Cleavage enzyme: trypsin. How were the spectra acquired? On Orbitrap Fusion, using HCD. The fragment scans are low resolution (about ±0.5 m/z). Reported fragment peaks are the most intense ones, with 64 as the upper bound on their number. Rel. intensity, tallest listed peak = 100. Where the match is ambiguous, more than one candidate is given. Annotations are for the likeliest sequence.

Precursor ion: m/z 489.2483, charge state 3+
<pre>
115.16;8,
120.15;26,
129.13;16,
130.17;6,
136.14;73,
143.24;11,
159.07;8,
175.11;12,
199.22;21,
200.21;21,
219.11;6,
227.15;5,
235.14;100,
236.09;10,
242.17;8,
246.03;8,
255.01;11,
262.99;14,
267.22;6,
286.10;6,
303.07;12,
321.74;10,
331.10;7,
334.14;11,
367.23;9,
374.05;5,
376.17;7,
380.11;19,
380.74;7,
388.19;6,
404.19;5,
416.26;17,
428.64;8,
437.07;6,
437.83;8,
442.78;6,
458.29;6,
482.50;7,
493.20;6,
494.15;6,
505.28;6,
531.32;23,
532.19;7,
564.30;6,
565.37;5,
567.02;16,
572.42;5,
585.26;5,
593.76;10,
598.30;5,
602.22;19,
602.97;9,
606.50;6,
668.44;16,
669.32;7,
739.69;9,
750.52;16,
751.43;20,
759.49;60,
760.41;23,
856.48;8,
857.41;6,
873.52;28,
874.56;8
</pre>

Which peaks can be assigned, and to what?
[(136.14, "immonium Y"), (175.11, "y_1"), (235.14, "a_2"), (262.99, "b_2"), (303.07, "y_2"), (334.14, "b_3"), (380.11, "y_6²⁺"), (416.26, "y_3"), (531.32, "y_4"), (532.19, "y_4 M+1"), (567.02, "y_10²⁺"), (602.22, "y_11²⁺"), (759.49, "y_6"), (760.41, "y_6 M+1"), (873.52, "y_7"), (874.56, "y_7 M+1")]

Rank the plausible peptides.
YVAAGMNPMDLKR [very high]

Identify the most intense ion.
Assignment for m/z 235.14: a_2, i.e. the first 2 residues (YV), charge 1+, minus CO.

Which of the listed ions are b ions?
b2 and b3.